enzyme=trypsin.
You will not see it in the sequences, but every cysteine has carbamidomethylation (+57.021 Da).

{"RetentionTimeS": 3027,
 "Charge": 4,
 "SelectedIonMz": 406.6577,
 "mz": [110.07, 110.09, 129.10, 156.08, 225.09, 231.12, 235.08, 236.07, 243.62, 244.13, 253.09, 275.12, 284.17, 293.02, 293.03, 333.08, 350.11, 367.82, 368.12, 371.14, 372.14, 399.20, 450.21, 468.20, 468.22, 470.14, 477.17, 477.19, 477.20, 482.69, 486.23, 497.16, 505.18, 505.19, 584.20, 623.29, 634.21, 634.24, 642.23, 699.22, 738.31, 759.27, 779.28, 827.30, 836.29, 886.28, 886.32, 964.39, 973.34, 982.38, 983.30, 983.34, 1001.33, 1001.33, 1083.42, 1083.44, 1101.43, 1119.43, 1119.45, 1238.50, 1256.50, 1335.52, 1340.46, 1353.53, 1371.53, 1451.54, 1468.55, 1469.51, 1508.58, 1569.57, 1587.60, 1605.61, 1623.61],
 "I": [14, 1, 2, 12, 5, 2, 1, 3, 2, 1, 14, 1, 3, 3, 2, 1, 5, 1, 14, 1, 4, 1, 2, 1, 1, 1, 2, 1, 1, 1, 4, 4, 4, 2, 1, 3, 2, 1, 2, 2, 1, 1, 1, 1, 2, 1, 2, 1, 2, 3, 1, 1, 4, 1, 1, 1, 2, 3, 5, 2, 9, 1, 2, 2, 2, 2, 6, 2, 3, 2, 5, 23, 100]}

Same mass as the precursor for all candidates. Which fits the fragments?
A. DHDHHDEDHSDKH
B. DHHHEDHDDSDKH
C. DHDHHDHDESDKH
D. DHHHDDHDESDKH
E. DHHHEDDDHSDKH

A
Count of matched b and y ions: 20 for A, 10 for B, 16 for C, 13 for D and 14 for E.

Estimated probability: 99%
What each peak is:
156.08,y1
284.17,y2
399.20,y3
486.23,y4
243.62,y4++
623.29,y5
738.31,y6
982.38,y8
1119.45,y9
1256.50,y10
1371.53,y11
1508.58,y12
253.09,b2
368.12,b3
505.18,b4
642.23,b5
886.32,b7
1001.33,b8
1340.46,b11
1468.55,b12
468.22,y4-H2O
964.39,y8-H2O
482.69,y8-H2O++
1101.43,y9-H2O
1238.50,y10-H2O
1353.53,y11-H2O
235.08,b2-H2O
350.11,b3-H2O
983.34,b8-H2O
1451.54,b12-NH3
225.09,a2
973.34,a8
1623.61,parent
244.13,int(DK)
275.12,int(HH)
497.16,int(HDED)
110.07,H immonium